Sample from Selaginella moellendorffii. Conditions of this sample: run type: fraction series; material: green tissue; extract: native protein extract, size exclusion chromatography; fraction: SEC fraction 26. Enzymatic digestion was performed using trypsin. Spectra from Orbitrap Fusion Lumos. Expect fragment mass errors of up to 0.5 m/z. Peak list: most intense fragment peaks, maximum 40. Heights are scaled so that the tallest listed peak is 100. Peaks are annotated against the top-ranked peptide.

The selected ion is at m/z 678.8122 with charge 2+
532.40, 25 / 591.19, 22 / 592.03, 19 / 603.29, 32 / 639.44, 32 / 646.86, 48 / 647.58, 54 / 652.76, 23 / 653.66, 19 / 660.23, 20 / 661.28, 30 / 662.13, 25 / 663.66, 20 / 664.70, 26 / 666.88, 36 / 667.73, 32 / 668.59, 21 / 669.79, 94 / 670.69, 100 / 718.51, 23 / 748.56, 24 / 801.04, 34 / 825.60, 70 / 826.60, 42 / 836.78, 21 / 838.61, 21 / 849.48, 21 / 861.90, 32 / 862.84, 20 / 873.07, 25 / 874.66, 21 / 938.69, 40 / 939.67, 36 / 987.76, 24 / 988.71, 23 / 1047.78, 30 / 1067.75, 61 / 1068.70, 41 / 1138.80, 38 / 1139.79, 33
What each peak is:
- precursor-H2O^2, 669.79
- y6, 825.60
- y8, 1067.75
- y6 M+1, 826.60
- y8 M+1, 1068.70
- y7, 938.69
- y9, 1138.80
- y9 M+1, 1139.79
- y5, 639.44
- b5, 532.40
- b6, 718.51
Leading candidate: M[+15.9949]AAELWEFSEK (99%)
Modified residues: oxidation on M1 | Molecular formula: C61H89N13O20S | Theoretical neutral mass: 1355.6068 Da | Precursor neutral mass: 1355.610 Da | Stretches of unproven order: M1-A2, E7-K11